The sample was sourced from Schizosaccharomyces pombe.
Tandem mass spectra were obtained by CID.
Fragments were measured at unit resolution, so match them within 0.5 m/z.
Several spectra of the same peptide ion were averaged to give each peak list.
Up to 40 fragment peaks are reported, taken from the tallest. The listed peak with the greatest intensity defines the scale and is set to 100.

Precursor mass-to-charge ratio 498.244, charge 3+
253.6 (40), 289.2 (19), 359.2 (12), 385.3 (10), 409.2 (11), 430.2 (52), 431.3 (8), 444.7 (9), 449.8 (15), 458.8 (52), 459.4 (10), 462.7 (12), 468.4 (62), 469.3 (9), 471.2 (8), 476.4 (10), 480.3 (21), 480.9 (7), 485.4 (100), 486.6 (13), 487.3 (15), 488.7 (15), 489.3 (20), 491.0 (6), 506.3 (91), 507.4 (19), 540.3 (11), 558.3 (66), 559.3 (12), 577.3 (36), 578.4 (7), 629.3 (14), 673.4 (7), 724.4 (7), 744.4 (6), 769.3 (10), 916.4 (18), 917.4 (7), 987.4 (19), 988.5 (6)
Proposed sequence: KDDGAAPGGFAPSFR - near certain, 99%
Modifications: none
Formula: C66H97N19O21
Explained intensity: 74%
Organism: Schizosaccharomyces pombe
Stretches of unproven order: K1-D3, G4-A5, P7-G9, S13-R15
Identified fragments:
y3 +SFR 409.2
y4 +P 506.3
y4++ 253.6
y5 +A 577.3
y5++ 289.2
y6 +F 724.4
y9++ +PGG 468.4
b3 +KDD 359.2
b5 +GA 487.3
b6 +A 558.3
b9 +PGG 769.3
b9++ 385.3
b10 +F 916.4
b10++ 458.8
b11 +A 987.4
y4-NH3 489.3
b6-H2O 540.3
b10-H2O++ 449.8
b11-H2O++ 485.4
y4 M+1 507.4
y5 M+1 578.4
b10 M+1 917.4